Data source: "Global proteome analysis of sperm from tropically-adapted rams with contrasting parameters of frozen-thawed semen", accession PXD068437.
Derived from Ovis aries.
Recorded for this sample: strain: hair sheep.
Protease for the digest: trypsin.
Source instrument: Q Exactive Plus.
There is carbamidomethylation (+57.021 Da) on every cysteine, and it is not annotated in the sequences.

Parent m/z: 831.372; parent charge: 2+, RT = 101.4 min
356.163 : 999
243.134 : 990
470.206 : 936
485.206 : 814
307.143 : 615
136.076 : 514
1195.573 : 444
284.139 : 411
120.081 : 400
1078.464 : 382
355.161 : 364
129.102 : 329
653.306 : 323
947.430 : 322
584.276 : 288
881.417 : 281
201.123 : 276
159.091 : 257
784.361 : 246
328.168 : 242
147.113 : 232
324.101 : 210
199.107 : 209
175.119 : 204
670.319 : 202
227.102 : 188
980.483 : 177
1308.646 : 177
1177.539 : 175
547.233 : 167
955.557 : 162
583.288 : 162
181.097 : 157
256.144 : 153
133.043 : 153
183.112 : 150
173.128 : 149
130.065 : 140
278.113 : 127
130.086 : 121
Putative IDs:
* [-17.0265]-QMLEVMYNSIYCK 0.99
Chemical formula: C73H112N16O22S3 | Calculated monoisotopic mass: 1660.7299 Da | Bond coverage: 10 of 12 | Protein match: Uncharacterized protein (JEQ12_011130, A0A6P3EQJ2) | Position in protein: 80-92 | Neutral mass: 1660.729 Da
Matched peaks: {"356.16": "b3", "243.13": "int. LE", "470.21": "y3", "485.21": "b4", "307.14": "y2", "136.08": "immonium Y", "1078.46": "y8", "129.10": "y1-H2O", "653.31": "y5-NH3", "947.43": "y7", "584.28": "b5", "201.12": "int. SI", "784.36": "y6", "328.17": "a3", "147.11": "y1", "324.10": "int. YC", "670.32": "y5", "1177.54": "y9", "583.29": "y4", "133.04": "immonium C(cam)", "183.11": "int. SI-H2O", "173.13": "int. SI-CO", "278.11": "int. YN", "130.09": "y1-NH3"}